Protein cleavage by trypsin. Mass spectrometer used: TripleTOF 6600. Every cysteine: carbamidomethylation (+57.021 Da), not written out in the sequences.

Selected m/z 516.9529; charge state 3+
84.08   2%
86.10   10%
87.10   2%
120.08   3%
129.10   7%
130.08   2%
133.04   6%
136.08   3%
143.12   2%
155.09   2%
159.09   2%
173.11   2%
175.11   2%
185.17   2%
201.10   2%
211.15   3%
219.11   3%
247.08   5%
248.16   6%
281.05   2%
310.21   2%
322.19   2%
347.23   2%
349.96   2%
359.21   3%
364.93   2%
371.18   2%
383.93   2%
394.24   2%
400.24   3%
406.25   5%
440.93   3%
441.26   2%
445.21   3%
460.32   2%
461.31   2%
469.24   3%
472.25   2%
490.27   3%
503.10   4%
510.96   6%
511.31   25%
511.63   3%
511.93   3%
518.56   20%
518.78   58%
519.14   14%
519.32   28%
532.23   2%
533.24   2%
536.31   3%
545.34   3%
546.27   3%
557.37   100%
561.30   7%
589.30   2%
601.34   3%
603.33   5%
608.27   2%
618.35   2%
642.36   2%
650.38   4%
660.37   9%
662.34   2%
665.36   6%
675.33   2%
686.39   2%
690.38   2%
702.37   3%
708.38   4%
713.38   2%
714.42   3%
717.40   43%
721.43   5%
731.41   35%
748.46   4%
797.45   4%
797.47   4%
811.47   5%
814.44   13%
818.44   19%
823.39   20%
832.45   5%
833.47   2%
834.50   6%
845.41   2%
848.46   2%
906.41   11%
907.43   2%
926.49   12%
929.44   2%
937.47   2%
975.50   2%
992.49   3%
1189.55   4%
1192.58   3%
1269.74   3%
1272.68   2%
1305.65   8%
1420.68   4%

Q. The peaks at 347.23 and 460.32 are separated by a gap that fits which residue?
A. A difference of 113.09 is observed; it matches leucine or isoleucine (L/I), residue mass 113.08.

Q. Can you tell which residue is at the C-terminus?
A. The residue is lysine (K).

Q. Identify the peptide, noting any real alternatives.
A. GLKVFDATCPLVTK
Assignment confidence: near certain
Could also be: -

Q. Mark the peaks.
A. [(84.08, "K-NH3 immonium"), (86.10, "L/I immonium"), (120.08, "F immonium"), (129.10, "y1-H2O"), (133.04, "C(cam) immonium"), (143.12, "a2"), (248.16, "y2"), (347.23, "y3"), (371.18, "internal CPL"), (460.32, "y4"), (510.96, "parent-H2O+++"), (545.34, "b5"), (557.37, "y5"), (642.36, "b6-H2O"), (660.37, "b6"), (717.40, "y6"), (731.41, "b7"), (814.44, "b8-H2O"), (818.44, "y7"), (832.45, "b8"), (992.49, "b9")]

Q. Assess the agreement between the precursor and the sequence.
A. Error -0.8 ppm vs. calculated m/z 516.9533.

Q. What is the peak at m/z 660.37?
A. Identity of m/z 660.37: b6 - the first 6 residues (GLKVFD), charge 1+.

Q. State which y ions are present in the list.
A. y2, y3, y4, y5, y6 and y7.

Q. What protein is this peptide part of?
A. 4-hydroxy-3-methylbut-2-enyl diphosphate reductase (ispH, P21864), residues 88 to 101; the same sequence is also encoded elsewhere (other genes: 1).